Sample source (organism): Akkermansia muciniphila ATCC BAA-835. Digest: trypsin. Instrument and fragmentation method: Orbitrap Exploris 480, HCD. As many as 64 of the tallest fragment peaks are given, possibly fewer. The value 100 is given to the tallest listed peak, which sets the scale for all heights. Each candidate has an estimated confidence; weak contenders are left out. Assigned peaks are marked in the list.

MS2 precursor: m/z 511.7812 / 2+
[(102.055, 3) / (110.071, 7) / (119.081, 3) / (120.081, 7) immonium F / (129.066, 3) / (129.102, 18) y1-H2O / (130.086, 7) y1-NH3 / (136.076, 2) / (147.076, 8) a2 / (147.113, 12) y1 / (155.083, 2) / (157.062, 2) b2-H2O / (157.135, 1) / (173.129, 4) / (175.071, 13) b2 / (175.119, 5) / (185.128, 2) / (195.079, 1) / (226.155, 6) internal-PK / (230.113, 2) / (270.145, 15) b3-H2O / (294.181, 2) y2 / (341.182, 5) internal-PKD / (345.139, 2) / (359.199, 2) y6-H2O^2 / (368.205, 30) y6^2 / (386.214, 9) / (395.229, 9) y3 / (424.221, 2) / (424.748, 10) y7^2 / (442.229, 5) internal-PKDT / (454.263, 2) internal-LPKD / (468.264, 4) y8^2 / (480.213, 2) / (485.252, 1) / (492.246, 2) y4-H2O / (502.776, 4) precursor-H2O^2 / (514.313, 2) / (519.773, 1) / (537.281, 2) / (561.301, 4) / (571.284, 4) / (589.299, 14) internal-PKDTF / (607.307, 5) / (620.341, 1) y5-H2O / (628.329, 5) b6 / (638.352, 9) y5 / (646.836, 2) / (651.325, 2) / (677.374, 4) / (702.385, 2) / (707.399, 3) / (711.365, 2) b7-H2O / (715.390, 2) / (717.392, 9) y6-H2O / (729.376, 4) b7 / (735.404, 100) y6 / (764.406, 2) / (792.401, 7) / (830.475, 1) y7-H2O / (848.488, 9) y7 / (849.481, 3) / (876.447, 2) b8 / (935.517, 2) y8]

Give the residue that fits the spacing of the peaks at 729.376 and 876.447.
Gap: 147.071 | Match: phenylalanine (F) | Residue mass: 147.068

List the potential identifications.
- SSLPKDTFK - 99%